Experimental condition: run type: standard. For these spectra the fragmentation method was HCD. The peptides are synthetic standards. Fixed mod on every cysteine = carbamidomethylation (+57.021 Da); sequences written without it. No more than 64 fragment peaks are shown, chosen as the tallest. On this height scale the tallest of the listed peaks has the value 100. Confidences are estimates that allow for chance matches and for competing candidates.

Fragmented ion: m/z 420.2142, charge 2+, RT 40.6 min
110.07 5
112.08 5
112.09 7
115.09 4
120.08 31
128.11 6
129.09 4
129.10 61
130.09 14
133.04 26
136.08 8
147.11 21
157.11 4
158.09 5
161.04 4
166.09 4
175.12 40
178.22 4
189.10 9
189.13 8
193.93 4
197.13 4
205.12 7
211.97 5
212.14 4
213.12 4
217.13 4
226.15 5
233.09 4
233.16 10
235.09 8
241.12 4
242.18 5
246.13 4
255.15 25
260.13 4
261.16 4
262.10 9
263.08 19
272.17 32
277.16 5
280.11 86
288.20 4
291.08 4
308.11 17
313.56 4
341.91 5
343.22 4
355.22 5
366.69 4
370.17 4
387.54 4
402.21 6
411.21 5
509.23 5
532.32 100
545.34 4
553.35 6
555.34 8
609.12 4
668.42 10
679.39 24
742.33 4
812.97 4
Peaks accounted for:
| m/z | ion |
|---|---|
| 175.12 | y1 |
| 272.17 | y2 |
| 532.32 | y4 |
| 679.39 | y5 |
| 308.11 | b2 |
| 157.11 | y1-H2O |
| 158.09 | y1-NH3 |
| 255.15 | y2-NH3 |
| 402.21 | y3-NH3 |
| 133.04 | a1 |
| 280.11 | a2 |
| 411.21 | p-H2O^2+ |
| 233.16 | int FL-CO |
| 261.16 | int FL |
| 112.09 | imm. R-NH3 |
| 120.08 | imm. F |
Likeliest peptide: CFLFPR (90%)
Elemental formula: C40H58N10O8S
Theoretical neutral mass: 838.4160 Da
Precursor neutral mass: 838.414 Da
Stretches of unproven order: L3-F4